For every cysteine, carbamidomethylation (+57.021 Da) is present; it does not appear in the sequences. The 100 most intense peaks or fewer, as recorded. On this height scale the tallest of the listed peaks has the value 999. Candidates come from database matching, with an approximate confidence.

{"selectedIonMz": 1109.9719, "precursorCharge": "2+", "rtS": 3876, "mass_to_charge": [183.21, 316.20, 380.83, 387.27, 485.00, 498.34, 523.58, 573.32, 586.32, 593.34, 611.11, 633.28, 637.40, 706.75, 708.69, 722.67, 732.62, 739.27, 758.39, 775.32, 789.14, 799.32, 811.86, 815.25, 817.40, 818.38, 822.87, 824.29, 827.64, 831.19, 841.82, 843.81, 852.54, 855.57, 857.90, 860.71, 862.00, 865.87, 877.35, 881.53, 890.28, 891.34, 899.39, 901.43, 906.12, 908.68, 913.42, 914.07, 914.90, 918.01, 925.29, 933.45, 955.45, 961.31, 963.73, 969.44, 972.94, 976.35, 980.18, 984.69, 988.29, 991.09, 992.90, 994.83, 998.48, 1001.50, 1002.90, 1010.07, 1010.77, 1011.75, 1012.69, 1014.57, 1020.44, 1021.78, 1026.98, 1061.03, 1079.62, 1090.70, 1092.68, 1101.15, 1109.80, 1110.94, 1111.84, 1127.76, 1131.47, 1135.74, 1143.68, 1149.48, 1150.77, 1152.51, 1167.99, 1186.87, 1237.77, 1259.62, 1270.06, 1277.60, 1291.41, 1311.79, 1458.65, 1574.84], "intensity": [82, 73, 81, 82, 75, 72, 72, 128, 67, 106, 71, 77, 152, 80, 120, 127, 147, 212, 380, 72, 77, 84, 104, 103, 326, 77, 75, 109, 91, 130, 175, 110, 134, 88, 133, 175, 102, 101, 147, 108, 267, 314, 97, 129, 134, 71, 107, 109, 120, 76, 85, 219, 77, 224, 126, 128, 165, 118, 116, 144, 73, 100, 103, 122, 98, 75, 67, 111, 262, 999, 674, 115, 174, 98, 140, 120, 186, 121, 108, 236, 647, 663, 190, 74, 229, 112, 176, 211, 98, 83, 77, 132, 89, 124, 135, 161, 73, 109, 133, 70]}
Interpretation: LQAWEADQQEEEEEEEAR (prob. 90%)
Modified residues: none
Monoisotopic mass: 2217.9298 Da
Explained intensity: 10%
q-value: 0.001
Source protein: Trichoplein keratin filament-binding protein (TCHP, Q9BT92)
Species: Homo sapiens
Stretches of unproven order: L1-Q8, E14-R18
Peak annotations:
- 611.11: b5-NH3
- 633.28: y5
- 891.34: y7
- 925.29: b8-NH3
- 1020.44: y8
- 1101.15: parent-H2O^2
- 1131.47: y9-H2O
- 1149.48: y9
- 1277.60: y10

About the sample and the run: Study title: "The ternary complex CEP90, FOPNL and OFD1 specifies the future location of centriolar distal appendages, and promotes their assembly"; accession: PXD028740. Origin (species): Homo sapiens. Sample details: strain: HEK293 Flp-In T-REx; material: centrosome-nucleus complexes; extract: streptavidin pull-down (BioID). Cleaved with trypsin. The instrument was Orbitrap Fusion, and the fragmentation method was CID. MS2 resolution: low (0.5 m/z tolerance).